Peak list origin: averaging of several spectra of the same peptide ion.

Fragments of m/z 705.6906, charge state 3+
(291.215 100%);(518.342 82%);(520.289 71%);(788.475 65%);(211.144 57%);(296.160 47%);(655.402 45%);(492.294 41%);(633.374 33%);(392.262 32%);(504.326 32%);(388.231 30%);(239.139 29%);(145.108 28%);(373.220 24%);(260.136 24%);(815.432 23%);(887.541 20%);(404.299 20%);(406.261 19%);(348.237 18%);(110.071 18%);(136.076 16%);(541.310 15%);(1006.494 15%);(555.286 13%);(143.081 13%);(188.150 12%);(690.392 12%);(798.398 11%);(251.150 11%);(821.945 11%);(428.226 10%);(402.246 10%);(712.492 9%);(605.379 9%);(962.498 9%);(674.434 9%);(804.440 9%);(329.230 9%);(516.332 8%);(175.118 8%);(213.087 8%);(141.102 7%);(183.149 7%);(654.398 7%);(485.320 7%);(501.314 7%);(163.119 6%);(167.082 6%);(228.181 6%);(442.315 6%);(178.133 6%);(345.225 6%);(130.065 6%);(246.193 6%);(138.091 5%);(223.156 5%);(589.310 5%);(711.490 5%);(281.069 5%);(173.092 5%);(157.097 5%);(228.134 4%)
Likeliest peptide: (itraq4)-DLFIGNSDFFC(cam)HLNK(itraq4) - 0.99
Chemical formula: C91[13C]6H143N23[15N]2O26S
Monoisotopic mass: 2114.0499 Da
Matched intensity: 52%
Fragment annotation:
(291.215 100%) "y1";(518.342 82%) "y3";(520.289 71%) "b3";(788.475 65%) "none";(211.144 57%) "none";(296.160 47%) "none";(655.402 45%) "y4";(492.294 41%) "a3";(633.374 33%) "b4";(392.262 32%) "none";(504.326 32%) "none";(388.231 30%) "y2-NH3";(239.139 29%) "none";(145.108 28%) "tag ion";(373.220 24%) "b2";(260.136 24%) "b1";(815.432 23%) "y5";(887.541 20%) "none";(404.299 20%) "none";(406.261 19%) "none";(348.237 18%) "none";(110.071 18%) "Imm-H";(136.076 16%) "none";(541.310 15%) "none";(1006.494 15%) "b8";(555.286 13%) "y7++";(143.081 13%) "none";(188.150 12%) "none";(690.392 12%) "b5";(798.398 11%) "y12++";(251.150 11%) "int HL";(821.945 11%) "none";(428.226 10%) "none";(402.246 10%) "none";(712.492 9%) "none";(605.379 9%) "a4";(962.498 9%) "y6";(674.434 9%) "none";(804.440 9%) "b6";(329.230 9%) "none";(516.332 8%) "none";(175.118 8%) "none";(213.087 8%) "none";(141.102 7%) "none";(183.149 7%) "none";(654.398 7%) "none";(485.320 7%) "none";(501.314 7%) "y3-NH3";(163.119 6%) "none";(167.082 6%) "none";(228.181 6%) "none";(442.315 6%) "none";(178.133 6%) "none";(345.225 6%) "a2";(130.065 6%) "none";(246.193 6%) "none";(138.091 5%) "none";(223.156 5%) "int HL-CO";(589.310 5%) "none";(711.490 5%) "none";(281.069 5%) "none";(173.092 5%) "none";(157.097 5%) "none";(228.134 4%) "int LN"

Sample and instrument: The biological source of the sample is Plasmodium falciparum. Fragmentation: HCD.